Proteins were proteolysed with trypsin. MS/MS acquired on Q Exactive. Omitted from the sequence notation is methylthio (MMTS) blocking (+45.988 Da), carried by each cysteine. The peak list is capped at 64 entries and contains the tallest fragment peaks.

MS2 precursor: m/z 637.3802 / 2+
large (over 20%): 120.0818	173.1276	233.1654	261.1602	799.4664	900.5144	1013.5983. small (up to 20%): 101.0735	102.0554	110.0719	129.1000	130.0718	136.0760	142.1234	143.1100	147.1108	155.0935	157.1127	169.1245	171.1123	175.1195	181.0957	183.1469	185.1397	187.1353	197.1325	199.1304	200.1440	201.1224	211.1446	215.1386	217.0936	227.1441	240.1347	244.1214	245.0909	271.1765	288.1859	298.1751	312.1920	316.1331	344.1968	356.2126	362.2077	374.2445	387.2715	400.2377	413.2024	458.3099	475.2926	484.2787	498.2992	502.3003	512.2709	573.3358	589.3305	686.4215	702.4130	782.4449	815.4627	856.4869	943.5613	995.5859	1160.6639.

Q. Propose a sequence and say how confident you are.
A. IFLTPISDVIR
Reliability: almost certain, 99%

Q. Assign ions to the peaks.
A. y1 = 175.1195, y3 = 387.2715, y4 = 502.3003, y5 = 589.3305, y6 = 702.4130, y7 = 799.4664, y7²⁺ = 400.2377, y8 = 900.5144, y9 = 1013.5983, y10 = 1160.6639, b2 = 261.1602, b3 = 374.2445, b4 = 475.2926, y2-NH3 = 271.1765, y7-NH3 = 782.4449, y9-H2O = 995.5859, y9-H2O²⁺ = 498.2992, a2 = 233.1654, internal IS-CO = 173.1276, internal IS = 201.1224, internal PI = 211.1446, internal LT = 215.1386, internal PIS = 298.1751, internal LTP = 312.1920, internal FLT-H2O = 344.1968, internal FLT = 362.2077, internal PISD = 413.2024, internal PISDV = 512.2709, imm. F = 120.0818

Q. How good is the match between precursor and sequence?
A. The m/z should be 637.3794 in theory, so the error is +1.3 ppm.

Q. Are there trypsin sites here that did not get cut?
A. None present.

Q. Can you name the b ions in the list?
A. b2, b3 and b4.

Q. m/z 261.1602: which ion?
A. m/z: 261.1602 | Ion: b2 | Description: the first 2 residues (IF), charge 1+